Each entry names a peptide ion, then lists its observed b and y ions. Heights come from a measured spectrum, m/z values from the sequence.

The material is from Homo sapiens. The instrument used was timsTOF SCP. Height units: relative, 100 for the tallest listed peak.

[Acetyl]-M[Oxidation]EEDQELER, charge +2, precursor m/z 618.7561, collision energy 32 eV
304.162 40 y2
417.246 72 y3
448.138 61 b3
546.288 54 y4
563.165 34 b4
674.347 25 y5
691.224 26 b5
789.374 100 y6
820.267 33 b6
918.416 53 y7
1047.459 36 y8
1062.393 33 b8

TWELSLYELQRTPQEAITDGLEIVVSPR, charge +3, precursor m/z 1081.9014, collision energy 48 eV
288.134 75 b2
359.204 59 y3
417.177 72 b3
458.272 75 y4
530.261 74 b4
593.327 8 y11 2+
670.425 66 y6
749.909 100 y14 2+
799.467 50 y7
862.465 63 y16 2+
973.486 59 b16 2+
991.039 96 y18 2+
1084.600 21 y10
1185.647 71 y11

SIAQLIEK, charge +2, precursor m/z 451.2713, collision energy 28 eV
272.160 74 b3
276.155 100 y2
389.239 100 y3
400.219 50 b4
502.324 55 y4
630.382 36 y5
701.419 68 y6
755.430 25 b7
814.503 48 y7

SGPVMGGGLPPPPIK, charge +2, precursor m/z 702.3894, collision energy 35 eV
341.182 48 b4
357.250 73 y3
472.222 83 b5
643.287 100 b8
648.408 70 y6
818.513 23 y8
853.424 19 b10
875.535 95 y9
932.556 54 y10
1063.597 32 y11

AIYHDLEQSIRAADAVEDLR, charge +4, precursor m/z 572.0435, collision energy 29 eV
288.203 27 y2
403.230 71 y3
480.243 17 y9 2+
532.273 90 y4
658.352 100 y12 2+
663.844 83 b11 2+
722.381 64 y13 2+
792.394 8 b14 2+
827.913 66 b15 2+
877.447 39 b16 2+

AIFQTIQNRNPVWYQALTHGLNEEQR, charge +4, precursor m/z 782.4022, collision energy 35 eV
332.197 5 b3
460.255 100 b4
593.820 63 b10 2+
598.805 53 y10 2+
675.306 53 y5
845.411 16 y7
872.924 51 y14 2+
930.481 66 b15 2+
1186.633 28 b10

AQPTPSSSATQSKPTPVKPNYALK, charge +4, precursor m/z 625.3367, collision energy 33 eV
494.297 41 y4
515.308 68 y9 2+
608.340 54 y5
614.358 100 y11 2+
684.841 70 b14 2+
705.393 45 y6
785.951 87 y14 2+
836.475 49 y15 2+
871.994 84 y16 2+
915.510 28 y17 2+
959.026 58 y18 2+
1029.609 48 y9
1051.068 36 y20 2+

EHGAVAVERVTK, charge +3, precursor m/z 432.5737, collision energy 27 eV
248.160 23 y2
267.109 56 b2
316.690 11 y5 2+
324.130 30 b3
347.229 21 y3
366.224 36 y6 2+
395.167 52 b4
401.743 27 y7 2+
451.277 70 y8 2+
475.246 46 b9 2+
494.236 38 b5
503.330 31 y4
515.306 61 y10 2+
524.780 27 b10 2+
565.273 34 b6
575.304 33 b11 2+
632.373 69 y5
664.341 34 b7
731.441 46 y6
793.384 23 b8
802.478 100 y7
901.547 24 y8
1029.605 19 y10

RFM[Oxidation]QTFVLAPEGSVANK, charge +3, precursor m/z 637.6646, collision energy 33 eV
261.156 36 y2
332.193 36 y3
340.663 66 b5 2+
401.209 66 y8 2+
414.197 46 b6 2+
436.727 33 y9 2+
451.212 22 b3
463.731 40 b7 2+
493.269 46 y10 2+
518.293 45 y5
520.273 42 b8 2+
555.792 52 b9 2+
575.315 54 y6
579.271 14 b4
680.318 27 b5
704.357 24 y7
801.410 79 y8
827.387 52 b6
872.447 35 y9
926.455 100 b7
985.531 14 y10
1039.539 29 b8
1084.600 18 y11
1110.576 20 b9

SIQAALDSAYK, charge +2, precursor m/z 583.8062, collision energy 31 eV
329.182 65 b3
400.219 40 b4
468.245 65 y4
471.256 31 b5
583.272 66 y5
584.340 100 b6
696.356 55 y6
767.393 51 y7
838.430 64 y8
966.489 44 y9

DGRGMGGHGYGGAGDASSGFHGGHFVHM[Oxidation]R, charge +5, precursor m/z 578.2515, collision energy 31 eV
316.134 76 b7 2+
353.179 30 y5 2+
384.664 87 b8 2+
413.175 100 b9 2+
421.708 58 y6 2+
459.213 63 y3
478.730 76 y8 2+
494.706 62 b10 2+
517.219 53 b5
523.217 84 b11 2+
547.259 75 y9 2+
551.728 49 b12 2+
558.282 67 y4
574.240 40 b6
587.246 79 b13 2+
615.757 69 b14 2+
620.793 85 y10 2+
631.262 58 b7
649.304 68 y11 2+
673.271 62 b15 2+
692.820 70 y12 2+
705.350 51 y5
708.789 62 b16 2+
752.305 85 b17 2+
768.321 28 b8
824.332 50 b19 2+
825.342 19 b9
857.879 53 y16 2+
956.452 29 y8
988.405 25 b10
1093.511 14 y9
1157.501 28 y23 2+

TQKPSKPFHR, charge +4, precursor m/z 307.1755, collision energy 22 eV
312.178 80 y2
386.217 100 y6 2+
459.246 58 y3
556.299 71 y4
771.426 61 y6